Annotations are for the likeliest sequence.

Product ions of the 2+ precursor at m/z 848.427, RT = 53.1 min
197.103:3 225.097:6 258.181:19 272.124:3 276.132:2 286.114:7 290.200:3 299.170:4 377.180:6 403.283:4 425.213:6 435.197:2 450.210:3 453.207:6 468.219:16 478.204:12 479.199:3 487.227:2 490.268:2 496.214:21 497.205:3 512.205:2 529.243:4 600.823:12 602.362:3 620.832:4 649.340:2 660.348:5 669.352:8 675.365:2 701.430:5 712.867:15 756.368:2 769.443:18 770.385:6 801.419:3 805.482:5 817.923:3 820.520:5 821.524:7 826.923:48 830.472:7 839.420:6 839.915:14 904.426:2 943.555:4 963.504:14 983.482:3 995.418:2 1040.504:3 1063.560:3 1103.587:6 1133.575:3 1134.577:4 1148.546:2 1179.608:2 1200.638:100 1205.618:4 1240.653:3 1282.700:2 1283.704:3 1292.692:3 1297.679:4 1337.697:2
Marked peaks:
- 602.362: y6
- 701.430: y7 +V
- 830.472: y8 +E
- 943.555: y9 +L
- 1103.587: y10 +C[Carbamidomethyl]
- 1200.638: y11 +P
- 600.823: y11(2+)
- 1337.697: y12 +H
- 669.352: y12(2+)
- 712.867: y13(2+) +S
- 770.385: y14(2+) +D
- 272.124: b2 +[Carbamyl]-LD
- 496.214: b4 +SH
- 995.418: b8
- 660.348: y12-H2O(2+)
- 478.204: b4-H2O
- 468.219: a4
- 839.420: parent-H2O(2+)
- 839.915: parent-NH3(2+)
- 197.103: int SH-CO
- 225.097: int SH
Suggested sequence: [Carbamyl]-LDSHPC[Carbamidomethyl]LEVTAAALR (prob. 0.99)
Modifications: carbamylation on the N-terminus and carbamidomethylation on C6; Chemical formula: C71H118N22O24S; Calculated monoisotopic mass: 1694.8410 Da; Taxon: Homo sapiens; Observed mass: 1694.839 Da; Order not fixed by the main ion series: T10-R15

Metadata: The specimen is from Homo sapiens. Recorded for this sample: strain: BT-474; material: cultured breast cancer cells; extract: full proteome, hydrophilic strong anion exchange fractionation; fraction: 8. The proteins were cleaved with trypsin. Fragmentation was done with HCD.